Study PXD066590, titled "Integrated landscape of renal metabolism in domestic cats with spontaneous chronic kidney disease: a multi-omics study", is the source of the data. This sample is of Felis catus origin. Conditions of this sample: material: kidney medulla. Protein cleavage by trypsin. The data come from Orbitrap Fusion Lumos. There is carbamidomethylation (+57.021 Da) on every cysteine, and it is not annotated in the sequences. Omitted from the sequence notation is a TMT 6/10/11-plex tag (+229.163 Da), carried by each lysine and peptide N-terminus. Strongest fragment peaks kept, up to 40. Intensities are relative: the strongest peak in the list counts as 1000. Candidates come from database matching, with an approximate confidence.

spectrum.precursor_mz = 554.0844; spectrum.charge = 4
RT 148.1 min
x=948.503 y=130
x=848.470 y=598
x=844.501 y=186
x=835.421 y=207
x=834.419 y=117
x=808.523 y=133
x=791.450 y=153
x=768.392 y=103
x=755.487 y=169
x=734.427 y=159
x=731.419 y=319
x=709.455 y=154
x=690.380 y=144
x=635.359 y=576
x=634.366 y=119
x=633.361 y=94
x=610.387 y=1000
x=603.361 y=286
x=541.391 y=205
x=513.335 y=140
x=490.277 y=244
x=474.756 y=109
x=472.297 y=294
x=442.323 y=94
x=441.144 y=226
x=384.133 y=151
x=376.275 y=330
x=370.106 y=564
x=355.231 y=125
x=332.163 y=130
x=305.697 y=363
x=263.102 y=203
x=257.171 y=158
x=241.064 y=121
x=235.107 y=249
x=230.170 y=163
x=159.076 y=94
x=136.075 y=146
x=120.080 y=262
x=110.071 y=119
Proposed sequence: LEYVGGISMLIVVPHK - almost certain
Formula: C98[13C]8H175N21[15N]2O25S | Mass error: +1.2 ppm | Cleavages seen: 10 of 15 | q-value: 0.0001 | Protein's organism: Felis catus | Residues whose order the peaks leave open: L1-E2, I7-I11
Ions assigned: 376.275 y1 +K; 513.335 y2 +H; 257.171 y2++; 610.387 y3 +P; 305.697 y3++; 709.455 y4 +V; 355.231 y4++; 808.523 y5 +V; 472.297 b2 +LE; 635.359 b3 +Y; 734.427 b4 +V; 791.450 b5 +G; 848.470 b6 +G; 332.163 int. ISM; 110.071 imm H; 136.075 imm Y; 230.170 cleaved tag